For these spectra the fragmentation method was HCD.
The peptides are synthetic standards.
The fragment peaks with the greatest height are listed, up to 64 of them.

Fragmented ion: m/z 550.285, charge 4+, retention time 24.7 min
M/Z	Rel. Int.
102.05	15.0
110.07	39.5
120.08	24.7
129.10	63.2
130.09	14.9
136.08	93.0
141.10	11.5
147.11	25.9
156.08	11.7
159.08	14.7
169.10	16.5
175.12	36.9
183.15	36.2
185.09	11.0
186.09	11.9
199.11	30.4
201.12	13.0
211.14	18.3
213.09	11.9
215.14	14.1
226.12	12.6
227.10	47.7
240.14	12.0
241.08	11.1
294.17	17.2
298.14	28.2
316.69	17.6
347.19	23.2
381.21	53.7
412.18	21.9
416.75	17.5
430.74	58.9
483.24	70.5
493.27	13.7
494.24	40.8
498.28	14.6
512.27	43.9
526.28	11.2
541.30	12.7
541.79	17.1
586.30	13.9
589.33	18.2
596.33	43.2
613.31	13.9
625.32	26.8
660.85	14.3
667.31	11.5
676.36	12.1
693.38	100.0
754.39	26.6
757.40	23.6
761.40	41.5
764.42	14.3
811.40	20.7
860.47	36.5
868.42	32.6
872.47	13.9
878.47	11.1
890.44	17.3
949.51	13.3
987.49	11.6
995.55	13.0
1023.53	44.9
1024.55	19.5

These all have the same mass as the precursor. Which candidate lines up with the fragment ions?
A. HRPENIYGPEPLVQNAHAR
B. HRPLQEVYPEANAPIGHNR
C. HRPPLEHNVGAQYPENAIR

B. Matched b and y ions per candidate: 2 for A, 18 for B and 3 for C.

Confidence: 99%
Peak labels: 175.12 [y1 +R], 483.24 [y4 +GHN], 596.33 [y5 +I], 693.38 [y6 +P], 347.19 [y6²⁺], 764.42 [y7 +A], 878.47 [y8 +N], 949.51 [y9 +A], 294.17 [b2 +HR], 316.69 [b5²⁺ +PLQ], 761.40 [b6 +E], 381.21 [b6²⁺], 860.47 [b7 +V], 430.74 [b7²⁺], 1023.53 [b8 +Y], 512.27 [b8²⁺], 625.32 [b10²⁺ +PE], 660.85 [b11²⁺ +A], 676.36 [y6-NH3], 995.55 [a8], 141.10 [int. AP-CO], 169.10 [int. AP], 183.15 [int. PL-CO], 186.09 [int. AN], 199.11 [int. PE-CO], 211.14 [int. PL], 227.10 [int. PE], 298.14 [int. PEA], 412.18 [int. PEAN], 102.05 [immonium E], 110.07 [immonium H], 136.08 [immonium Y]